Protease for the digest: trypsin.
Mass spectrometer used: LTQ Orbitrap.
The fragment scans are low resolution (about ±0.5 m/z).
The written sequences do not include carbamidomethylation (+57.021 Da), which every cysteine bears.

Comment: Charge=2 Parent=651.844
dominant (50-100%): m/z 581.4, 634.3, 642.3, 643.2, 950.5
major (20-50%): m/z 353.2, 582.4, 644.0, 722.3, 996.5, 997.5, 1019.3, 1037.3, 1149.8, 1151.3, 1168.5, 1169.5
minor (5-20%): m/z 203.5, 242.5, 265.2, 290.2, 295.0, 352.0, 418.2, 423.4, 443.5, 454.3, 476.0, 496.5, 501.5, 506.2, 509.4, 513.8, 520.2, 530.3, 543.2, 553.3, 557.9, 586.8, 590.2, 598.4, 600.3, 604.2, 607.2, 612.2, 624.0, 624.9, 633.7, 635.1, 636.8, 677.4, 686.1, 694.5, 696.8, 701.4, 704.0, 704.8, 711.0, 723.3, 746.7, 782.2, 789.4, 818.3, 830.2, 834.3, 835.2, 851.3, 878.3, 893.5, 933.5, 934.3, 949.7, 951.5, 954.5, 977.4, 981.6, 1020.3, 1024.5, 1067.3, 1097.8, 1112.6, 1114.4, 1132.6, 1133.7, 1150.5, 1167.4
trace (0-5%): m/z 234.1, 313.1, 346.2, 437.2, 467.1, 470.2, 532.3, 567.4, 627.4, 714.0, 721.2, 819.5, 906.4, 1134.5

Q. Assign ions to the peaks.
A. 353.2 (y3), 581.4 (y5), 996.5 (y8), 1168.5 (y10), 607.2 (b5), 722.3 (b6), 835.2 (b7), 950.5 (b8), 1037.3 (b9), 290.2 (b3-NH3), 590.2 (b5-NH3), 818.3 (b7-NH3), 1019.3 (b9-H2O), 1132.6 (b10-H2O), 723.3 (b6 iso1), 819.5 (b7-NH3 iso1), 951.5 (b8 iso1), 997.5 (y8 iso1), 1020.3 (b9-H2O iso1), 1133.7 (b10-H2O iso1), 1169.5 (y10 iso1)

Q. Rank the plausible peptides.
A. K(+6.02)GDWNDIDSIK(+6.02)
Certainty: near certain, 99%

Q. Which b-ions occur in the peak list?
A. b5, b6, b7, b8 and b9.